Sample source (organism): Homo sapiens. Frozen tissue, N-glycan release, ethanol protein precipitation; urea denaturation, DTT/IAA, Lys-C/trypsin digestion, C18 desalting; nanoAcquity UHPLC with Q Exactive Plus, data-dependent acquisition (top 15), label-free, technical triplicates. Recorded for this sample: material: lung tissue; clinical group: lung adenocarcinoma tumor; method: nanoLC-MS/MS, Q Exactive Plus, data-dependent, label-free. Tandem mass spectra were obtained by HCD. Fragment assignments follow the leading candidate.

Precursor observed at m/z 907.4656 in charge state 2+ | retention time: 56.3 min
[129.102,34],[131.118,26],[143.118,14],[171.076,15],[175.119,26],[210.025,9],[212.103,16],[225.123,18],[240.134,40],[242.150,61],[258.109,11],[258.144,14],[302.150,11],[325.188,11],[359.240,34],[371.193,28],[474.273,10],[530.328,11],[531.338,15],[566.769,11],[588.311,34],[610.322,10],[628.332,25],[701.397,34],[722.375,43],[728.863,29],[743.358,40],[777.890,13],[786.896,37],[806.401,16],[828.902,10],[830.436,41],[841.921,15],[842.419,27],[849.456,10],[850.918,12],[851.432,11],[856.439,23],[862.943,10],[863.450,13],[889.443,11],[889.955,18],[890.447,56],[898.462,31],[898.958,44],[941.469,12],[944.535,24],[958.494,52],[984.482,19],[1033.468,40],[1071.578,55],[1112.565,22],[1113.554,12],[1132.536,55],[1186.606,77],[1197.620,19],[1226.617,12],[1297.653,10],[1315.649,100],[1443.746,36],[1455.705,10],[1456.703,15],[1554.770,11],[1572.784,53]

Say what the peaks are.
225.123,b2-NH3+
240.134,int. EK-H2O
242.150,b2+
258.109,int. QE
258.144,int. EK
359.240,y3+
371.193,b3+
588.311,y5+
610.322,b5-H2O+
628.332,b5+
701.397,y6+
722.375,y12++
743.358,b6+
777.890,y13-H2O++
786.896,y13++
806.401,b13++
830.436,y7+
841.921,y14-H2O++
842.419,y14-NH3++
850.918,y14++
856.439,b7+
862.943,b14++
863.450,b14++ isotope
898.462,precursor-H2O++
898.958,precursor-NH3++
941.469,y8-NH3+
958.494,y8+
1071.578,y9+
1186.606,y10+
1226.617,b10+
1315.649,y11+
1443.746,y12+
1455.705,b12+
1456.703,b12+ isotope
1554.770,y13-H2O+
1572.784,y13+

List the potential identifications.
LQEKEDLQELNDRLA - 99%